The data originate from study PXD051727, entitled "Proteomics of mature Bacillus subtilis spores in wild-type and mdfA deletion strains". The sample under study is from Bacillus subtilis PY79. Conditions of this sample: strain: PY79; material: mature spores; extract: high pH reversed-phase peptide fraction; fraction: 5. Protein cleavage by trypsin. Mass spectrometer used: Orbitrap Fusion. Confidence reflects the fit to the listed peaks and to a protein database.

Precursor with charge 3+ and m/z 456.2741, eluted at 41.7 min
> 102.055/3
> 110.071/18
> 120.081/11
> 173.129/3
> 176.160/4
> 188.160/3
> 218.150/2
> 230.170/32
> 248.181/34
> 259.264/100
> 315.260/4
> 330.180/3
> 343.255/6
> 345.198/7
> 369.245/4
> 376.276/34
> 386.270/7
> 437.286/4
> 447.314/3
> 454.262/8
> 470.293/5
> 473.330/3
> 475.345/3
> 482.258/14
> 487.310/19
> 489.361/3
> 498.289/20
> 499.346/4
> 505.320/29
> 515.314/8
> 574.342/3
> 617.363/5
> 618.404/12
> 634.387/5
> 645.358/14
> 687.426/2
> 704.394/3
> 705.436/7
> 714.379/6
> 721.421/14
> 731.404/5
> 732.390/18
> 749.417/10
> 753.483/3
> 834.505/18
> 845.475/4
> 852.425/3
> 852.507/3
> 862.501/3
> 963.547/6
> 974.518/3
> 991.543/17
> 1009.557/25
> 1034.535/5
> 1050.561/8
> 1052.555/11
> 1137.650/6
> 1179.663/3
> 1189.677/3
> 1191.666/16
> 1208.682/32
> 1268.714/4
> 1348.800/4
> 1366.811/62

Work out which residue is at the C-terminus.
K (lysine).

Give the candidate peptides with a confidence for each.
(tmt)-REFSLEK(tmt)
Reliability: 99%

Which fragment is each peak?
p (1366.811); y1 (376.276); cleaved tag (230.170); y2 (505.320); b2-NH3 (498.289); y2-H2O (487.310); b4-NH3 (732.390); a5 (834.505); b6 (991.543); a4 (721.421); b3-NH3 (645.358); y3 (618.404); immonium F (120.081); b4 (749.417); b2 (515.314); y4 (705.436); b1 (386.270); a6 (963.547); a3 (634.387); b4-H2O (731.404); b5-NH3 (845.475); y5 (852.507); b6-NH3 (974.518); immonium E (102.055); b5 (862.501); y4-H2O (687.426)

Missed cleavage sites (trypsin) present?
Missed after R1; count 1.

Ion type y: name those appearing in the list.
y1, y2, y3, y4 and y5.